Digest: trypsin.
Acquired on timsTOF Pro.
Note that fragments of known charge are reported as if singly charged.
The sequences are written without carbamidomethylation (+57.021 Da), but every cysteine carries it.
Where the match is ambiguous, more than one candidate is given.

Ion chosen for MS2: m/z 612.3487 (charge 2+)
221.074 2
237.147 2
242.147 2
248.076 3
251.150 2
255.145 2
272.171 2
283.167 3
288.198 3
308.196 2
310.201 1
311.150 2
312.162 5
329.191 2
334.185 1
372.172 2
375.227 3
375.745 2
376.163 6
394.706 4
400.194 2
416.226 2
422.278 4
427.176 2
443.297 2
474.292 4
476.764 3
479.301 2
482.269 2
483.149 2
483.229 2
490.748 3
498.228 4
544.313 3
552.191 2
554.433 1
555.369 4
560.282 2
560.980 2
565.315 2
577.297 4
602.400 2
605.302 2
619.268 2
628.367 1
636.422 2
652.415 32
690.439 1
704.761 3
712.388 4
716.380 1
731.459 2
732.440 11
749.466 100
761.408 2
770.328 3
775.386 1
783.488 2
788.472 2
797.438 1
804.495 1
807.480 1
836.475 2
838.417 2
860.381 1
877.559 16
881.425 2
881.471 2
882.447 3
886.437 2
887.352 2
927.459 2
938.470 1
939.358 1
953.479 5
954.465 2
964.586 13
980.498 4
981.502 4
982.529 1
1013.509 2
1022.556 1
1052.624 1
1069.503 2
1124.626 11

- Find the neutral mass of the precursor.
  1222.683 Da, the result of (m/z minus 1.00728) times 2.

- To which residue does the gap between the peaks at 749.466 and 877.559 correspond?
  Subtraction gives 128.093, which matches the residue mass of lysine (K) (128.095).

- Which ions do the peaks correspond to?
  y_7	749.466
y_6	652.415
y_8	877.559
y_9	964.586
y_7-NH3	732.440
y_10	1124.626
CSK internal	376.163
y_3-NH3	312.162
y_5	555.369
y_9-NH3++	474.292
PPI internal	308.196
y_3	329.191

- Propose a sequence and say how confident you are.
  1) VCSKPPILPGR [0.98]

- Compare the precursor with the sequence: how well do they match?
  That is an error of -2.3 ppm, since the calculated m/z is 612.3501.